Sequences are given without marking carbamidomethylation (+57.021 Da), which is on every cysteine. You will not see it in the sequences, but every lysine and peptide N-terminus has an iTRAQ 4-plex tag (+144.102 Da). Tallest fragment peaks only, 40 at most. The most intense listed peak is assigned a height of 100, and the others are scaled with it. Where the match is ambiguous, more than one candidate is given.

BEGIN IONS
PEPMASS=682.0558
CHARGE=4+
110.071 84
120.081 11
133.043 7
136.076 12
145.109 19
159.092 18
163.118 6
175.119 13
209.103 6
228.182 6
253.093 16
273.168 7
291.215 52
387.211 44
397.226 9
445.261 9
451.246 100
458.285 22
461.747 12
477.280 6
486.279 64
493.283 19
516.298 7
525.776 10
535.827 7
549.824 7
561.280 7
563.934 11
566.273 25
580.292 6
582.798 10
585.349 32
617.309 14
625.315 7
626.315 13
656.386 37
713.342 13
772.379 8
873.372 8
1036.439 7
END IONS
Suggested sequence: GANVVAHEQNSWHDYCFN[Deamidated]CK
Assignment confidence: 99%
Chemical formula: C112[13C]6H169N33[15N]2O36S2
Calculated mass: 2724.2053 Da
Precursor error: -4.1 ppm
Share of listed intensity explained: 86%
Bond coverage: 16 of 19
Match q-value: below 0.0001
Protein: Four and a half LIM domains 4 (Fhl4, Q8CDC8)
Species: Mus musculus
Fragment annotation: 110.071: immonium H, 120.081: immonium F, 133.043: immonium C(cam), 136.076: immonium Y, 145.109: cleaved tag, 159.092: immonium W, 209.103: int(AH), 253.093: int(HD), 273.168: b2, 291.215: y1, 387.211: b3, 397.226: b7++, 451.246: y2, 458.285: a4, 461.747: b8++, 486.279: b4, 525.776: b9++, 563.934: b14+++, 566.273: y3, 582.798: b10++, 585.349: b5, 617.309: b11-H2O++, 626.315: b11++, 656.386: b6, 713.342: y4, 873.372: y5, 1036.439: y6

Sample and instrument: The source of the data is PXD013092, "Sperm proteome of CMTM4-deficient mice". This one is from Mus musculus. Conditions of this sample: material: sperm; itraq mix: Cmtm4 knockout and wild type. Proteins were digested with trypsin. Instrument: Q Exactive.